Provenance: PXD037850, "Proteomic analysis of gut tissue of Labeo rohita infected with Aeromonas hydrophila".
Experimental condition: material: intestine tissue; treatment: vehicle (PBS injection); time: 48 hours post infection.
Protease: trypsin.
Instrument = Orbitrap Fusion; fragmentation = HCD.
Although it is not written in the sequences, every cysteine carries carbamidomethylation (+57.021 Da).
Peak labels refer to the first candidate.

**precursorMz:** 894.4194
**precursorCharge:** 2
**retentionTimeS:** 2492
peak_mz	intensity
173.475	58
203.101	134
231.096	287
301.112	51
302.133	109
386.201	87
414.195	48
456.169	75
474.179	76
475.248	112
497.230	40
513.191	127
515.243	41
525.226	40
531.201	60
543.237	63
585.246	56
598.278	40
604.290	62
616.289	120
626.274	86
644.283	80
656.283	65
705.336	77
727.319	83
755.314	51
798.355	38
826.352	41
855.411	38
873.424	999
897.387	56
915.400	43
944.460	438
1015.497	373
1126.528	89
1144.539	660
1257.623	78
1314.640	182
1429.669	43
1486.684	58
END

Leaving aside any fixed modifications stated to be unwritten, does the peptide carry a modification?
No modifications to list.

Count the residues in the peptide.
A total of 19 residues.

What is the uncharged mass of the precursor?
Multiplying (m/z − 1.00728) by 2 gives a neutral mass of 1786.824 Da.

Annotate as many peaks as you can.
873.424 (y9); 1144.539 (y12); 944.460 (y10); 1015.497 (y11); 231.096 (b2); 1314.640 (y14); 203.101 (a2); 513.191 (b6-H2O); 616.289 (a7); 475.248 (y5); 302.133 (b3); 1126.528 (y12-H2O); 626.274 (b7-H2O); 644.283 (b7); 1257.623 (y13); 705.336 (y7); 474.179 (b5); 456.169 (b5-H2O); 604.290 (y6); 531.201 (b6); 1486.684 (y16); 897.387 (b10-H2O); 585.246 (internal PATEGE); 301.112 (internal AGDG); 755.314 (b8-H2O); 915.400 (b10); 1429.669 (y15); 826.352 (b9-H2O); 855.411 (y9-H2O)

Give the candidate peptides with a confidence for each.
TEAGDGIEAAPATEGEAAK
Confidence: 99%
Could also be: n/a

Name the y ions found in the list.
y5, y6, y7, y9, y10, y11, y12, y13, y14, y15 and y16.